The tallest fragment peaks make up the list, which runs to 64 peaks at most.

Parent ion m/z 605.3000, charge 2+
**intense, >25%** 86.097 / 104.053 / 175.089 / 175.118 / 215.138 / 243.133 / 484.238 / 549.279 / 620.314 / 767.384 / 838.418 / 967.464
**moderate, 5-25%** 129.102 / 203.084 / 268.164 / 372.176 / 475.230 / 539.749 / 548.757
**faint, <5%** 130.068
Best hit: LEEAFAMKDR - 0.99
Monoisotopic mass: 1208.5860 Da
Precursor error: -0.4 ppm
Backbone bonds with an ion: 7 of 9
Neutral mass: 1208.585 Da
Ion assignments: 86.097: L/I immonium | 104.053: M immonium | 175.089: AM-CO internal | 175.118: y1 | 203.084: AM internal | 215.138: a2 | 243.133: b2 | 372.176: b3 | 475.230: y8-H2O++ | 484.238: y8++ | 539.749: y9-H2O++ | 548.757: y9++ | 549.279: y4 | 620.314: y5 | 767.384: y6 | 838.418: y7 | 967.464: y8

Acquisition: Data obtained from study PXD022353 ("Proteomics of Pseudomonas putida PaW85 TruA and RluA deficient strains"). Sample source (organism): Pseudomonas putida KT2440. Conditions of this sample: strain: PaW85 (KT2440 isogenic); material: whole cells; genotype: wild type; medium: M9 glucose + casamino acids; time: mid-log phase. Digestion of the proteins employed trypsin. The experiment used LTQ Orbitrap XL as its mass spectrometer.